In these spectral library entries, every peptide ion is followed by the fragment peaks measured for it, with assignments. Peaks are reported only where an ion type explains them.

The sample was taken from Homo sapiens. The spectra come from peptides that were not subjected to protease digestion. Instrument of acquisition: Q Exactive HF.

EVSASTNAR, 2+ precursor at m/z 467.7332
```
(72.082 21) [imm V];
(84.045 4) [imm E-H2O];
(102.055 9) [a1];
(131.082 23) [int. SA-CO];
(159.077 18) [int. SA];
(175.119 9) [y1];
(187.108 4) [int. VS];
(201.124 100) [a2];
(211.108 17) [b2-H2O];
(229.119 16) [b2];
(246.157 5) [y2];
(298.140 26) [b3-H2O];
(360.199 11) [y3];
(369.177 4) [b4-H2O];
(461.247 23) [y4];
(530.267 4) [y5-H2O];
(548.279 90) [y5];
(619.316 28) [y6];
(706.348 100) [y7]
```
Reliability: 0.99